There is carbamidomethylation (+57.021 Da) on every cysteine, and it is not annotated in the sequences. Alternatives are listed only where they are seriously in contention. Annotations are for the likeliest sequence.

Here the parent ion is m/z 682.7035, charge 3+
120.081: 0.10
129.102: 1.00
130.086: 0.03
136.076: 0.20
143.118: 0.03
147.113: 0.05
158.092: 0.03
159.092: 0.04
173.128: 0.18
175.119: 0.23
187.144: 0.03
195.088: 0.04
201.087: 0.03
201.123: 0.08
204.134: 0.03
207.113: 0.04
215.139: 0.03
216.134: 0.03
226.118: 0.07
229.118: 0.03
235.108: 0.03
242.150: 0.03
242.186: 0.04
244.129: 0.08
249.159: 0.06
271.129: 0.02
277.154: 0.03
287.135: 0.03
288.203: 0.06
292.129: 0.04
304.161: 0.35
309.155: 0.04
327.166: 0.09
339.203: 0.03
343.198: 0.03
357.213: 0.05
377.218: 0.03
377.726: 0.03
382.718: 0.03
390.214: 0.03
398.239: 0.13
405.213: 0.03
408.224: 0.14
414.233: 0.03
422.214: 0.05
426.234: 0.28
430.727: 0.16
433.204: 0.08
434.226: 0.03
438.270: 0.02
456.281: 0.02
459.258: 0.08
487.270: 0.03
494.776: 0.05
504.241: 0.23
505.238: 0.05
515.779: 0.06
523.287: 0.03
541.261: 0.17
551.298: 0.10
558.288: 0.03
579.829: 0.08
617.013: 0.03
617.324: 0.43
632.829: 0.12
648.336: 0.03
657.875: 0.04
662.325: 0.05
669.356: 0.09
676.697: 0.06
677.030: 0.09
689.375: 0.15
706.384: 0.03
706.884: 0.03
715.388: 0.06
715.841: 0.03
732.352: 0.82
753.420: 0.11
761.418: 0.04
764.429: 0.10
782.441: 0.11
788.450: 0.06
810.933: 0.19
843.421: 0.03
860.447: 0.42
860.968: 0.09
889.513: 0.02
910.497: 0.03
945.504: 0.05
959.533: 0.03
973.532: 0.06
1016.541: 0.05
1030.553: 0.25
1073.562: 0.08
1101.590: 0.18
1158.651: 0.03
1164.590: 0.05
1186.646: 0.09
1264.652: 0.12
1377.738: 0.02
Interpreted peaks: 136.076 immonium Y, 158.092 y1-NH3, 175.119 y1, 201.087 AE internal, 201.123 DL-CO internal, 207.113 YA-CO internal, 216.134 SK internal, 229.118 DL internal, 235.108 YA internal, 242.150 AGL internal, 242.186 KL internal, 244.129 DK internal, 249.159 LY-CO internal, 277.154 LY internal, 287.135 y2-NH3, 292.129 YAG internal, 304.161 y2, 309.155 b3-H2O, 327.166 b3, 343.198 KVD internal, 357.213 DKL internal, 382.718 b7-H2O++, 398.239 a4, 405.213 LYAG internal, 408.224 b4-H2O, 414.233 GLKD internal, 422.214 y7-NH3++, 426.234 b4, 430.727 y7++, 433.204 y3, 456.281 VDKL internal, 487.270 y8++, 504.241 y4, 515.779 y9++, 541.261 b5, 551.298 y10++, 617.324 y5, 632.829 y11++, 657.875 b12++, 669.356 b6, 676.697 prec-H2O+++, 677.030 prec-NH3+++, 689.375 y12++, 706.384 b13-H2O++, 706.884 b13-H2O++ isotope, 715.388 b13++, 732.352 y6, 753.420 y13++, 764.429 b7-H2O, 782.441 b7, 810.933 y14++, 843.421 y7-NH3, 860.447 y7, 945.504 b8, 973.532 y8, 1016.541 b9, 1030.553 y9, 1073.562 b10, 1101.590 y10, 1158.651 a11, 1186.646 b11, 1264.652 y11, 1377.738 y12
Assignment: [Gln->pyro-Glu]-QSKVDKLYAGLKDLAEER
Confidence: very high, 99%
Mods: cyclisation to pyroglutamate on the N-terminus
Calculated mass: 2045.0793 Da
Precursor mass error: +4.6 ppm

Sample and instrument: Source organism: Homo sapiens. A draft map of the human proteome built by deep proteomic profiling of 30 histologically normal human samples: 17 adult tissues, 7 fetal tissues and 6 purified primary blood cell types. Each sample was fractionated at protein level (SDS-PAGE gel) or peptide level (basic reversed-phase), and each fraction was analysed by high-resolution LC-MS/MS on two Orbitrap instruments. Digest: trypsin. For these spectra the fragmentation method was HCD.